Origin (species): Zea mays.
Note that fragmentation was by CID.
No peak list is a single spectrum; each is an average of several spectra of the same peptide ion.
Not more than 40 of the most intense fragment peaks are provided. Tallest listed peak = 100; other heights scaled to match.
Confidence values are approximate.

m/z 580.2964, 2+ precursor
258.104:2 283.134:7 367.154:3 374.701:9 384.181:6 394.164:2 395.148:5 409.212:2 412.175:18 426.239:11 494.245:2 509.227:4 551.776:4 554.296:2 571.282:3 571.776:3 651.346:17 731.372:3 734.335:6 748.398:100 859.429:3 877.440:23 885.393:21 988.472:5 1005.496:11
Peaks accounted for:
258.104: internal-QE
283.134: b3
374.701: y7^2+
384.181: a4
394.164: b4-H2O
395.148: b4-NH3
409.212: y4-NH3
412.175: b4
426.239: y4
494.245: y9-H2O^2+
509.227: b5
551.776: y10^2+
554.296: y5
571.282: precursor-H2O^2+
571.776: precursor-NH3^2+
651.346: y6
731.372: y7-NH3
734.335: b7
748.398: y7
859.429: y8-H2O
877.440: y8
988.472: y9-NH3
1005.496: y9
Proposed peptide: GPQEPPQPGPR
Reliability: 99%
Next best: none
Mods: none; Chemical formula: C50H78N16O16; Source protein: Photosystem I reaction center subunit VI, chloroplastic (PSAH, O65101); Residues: 129-139; Order not shown by the fragments: P8-R11